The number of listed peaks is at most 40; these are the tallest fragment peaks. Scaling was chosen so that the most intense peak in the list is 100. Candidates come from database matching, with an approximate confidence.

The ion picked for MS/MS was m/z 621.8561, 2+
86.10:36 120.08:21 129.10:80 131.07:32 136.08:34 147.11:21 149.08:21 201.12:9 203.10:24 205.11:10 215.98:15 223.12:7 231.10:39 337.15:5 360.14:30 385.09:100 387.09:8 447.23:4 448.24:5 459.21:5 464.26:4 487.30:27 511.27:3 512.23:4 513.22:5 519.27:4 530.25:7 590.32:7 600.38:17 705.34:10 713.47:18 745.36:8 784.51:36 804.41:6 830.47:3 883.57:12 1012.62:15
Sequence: TEEVAIIPSKR (confident)
Formula: C54H95N15O18; Monoisotopic mass: 1241.6980 Da; Mass error: -0.2 ppm; Share of listed intensity explained: 38%; Bond coverage: 6 of 10; From protein: 40S ribosomal protein S17, putative (PF3D7_1242700, Q8I502); Residues: 35-45; Precursor neutral mass: 1241.698 Da; Peptide ends: one end was not made by the enzyme; Order not shown by the fragments: T1-E2, P8-R11
Ions assigned:
* 231.10 = b2
* 86.10 = immonium L/I
* 784.51 = y7
* 360.14 = b3
* 487.30 = y4
* 203.10 = a2
* 713.47 = y6
* 600.38 = y5
* 1012.62 = y9
* 883.57 = y8
* 530.25 = b5
* 459.21 = b4

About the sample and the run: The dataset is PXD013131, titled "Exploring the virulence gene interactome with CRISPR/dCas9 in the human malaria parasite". The sample was sourced from Plasmodium falciparum 3D7. Experimental condition: strain: 3D7. The protein sample was treated with trypsin for digestion. Spectra from Q Exactive HF-X, fragmentation method HCD.